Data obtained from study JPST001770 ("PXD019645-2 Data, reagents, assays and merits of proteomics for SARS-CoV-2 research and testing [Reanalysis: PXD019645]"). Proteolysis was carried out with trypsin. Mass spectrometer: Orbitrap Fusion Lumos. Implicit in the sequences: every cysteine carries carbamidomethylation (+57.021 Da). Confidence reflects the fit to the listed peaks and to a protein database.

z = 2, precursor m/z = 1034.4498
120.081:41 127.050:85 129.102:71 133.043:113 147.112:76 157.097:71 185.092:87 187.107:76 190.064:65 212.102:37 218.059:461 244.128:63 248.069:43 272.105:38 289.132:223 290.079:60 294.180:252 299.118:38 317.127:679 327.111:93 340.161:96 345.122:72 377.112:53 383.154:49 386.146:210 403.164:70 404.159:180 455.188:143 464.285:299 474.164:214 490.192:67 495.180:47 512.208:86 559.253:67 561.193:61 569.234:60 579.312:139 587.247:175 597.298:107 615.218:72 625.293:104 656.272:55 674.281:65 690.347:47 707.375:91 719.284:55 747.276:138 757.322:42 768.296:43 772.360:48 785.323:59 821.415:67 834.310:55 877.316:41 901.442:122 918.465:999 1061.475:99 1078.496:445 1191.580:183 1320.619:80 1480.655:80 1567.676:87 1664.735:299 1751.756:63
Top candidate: CGVSPSCELCPNQDGIFK
Posterior probability: 99%
Modified residues: only the fixed ones
Calculated monoisotopic mass: 2066.8860 Da
Error: -0.5 ppm
Cleavages seen: 15 of 17
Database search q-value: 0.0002
Measured neutral mass: 2066.885 Da
Peak labels:
y8+ 918.465
b3+ 317.127
b2+ 218.059
y9+ 1078.496
y4+ 464.285
y14+ 1664.735
y2+ 294.180
a3+ 289.132
int(PSCE) 474.164
b4-H2O+ 386.146
y10+ 1191.580
b4+ 404.159
int(PSCEL) 587.247
int(PNQD) 455.188
y5+ 579.312
int(PSCELC) 747.276
y8-NH3+ 901.442
a1+ 133.043
int(PNQDGI) 625.293
y9-NH3+ 1061.475
int(PNQ) 340.161
int(PSC-H2O) 327.111
y6+ 707.375
y13+ 1567.676
int(SP) 185.092
int(PNQDG) 512.208
y12+ 1480.655
y11+ 1320.619
int(VS) 187.107
y1+ 147.112
int(PSC) 345.122
int(GV) 157.097
y1-H2O+ 129.102
int(CEL) 403.164
int(SCEL) 490.192
y7+ 821.415
a2+ 190.064
y15+ 1751.756
int(GVS) 244.128
int(CE) 290.079
int(SCE) 377.112
y6-NH3+ 690.347
int(SC) 248.069
immonium F 120.081
b8+ 877.316
b3-H2O+ 299.118
int(PN) 212.102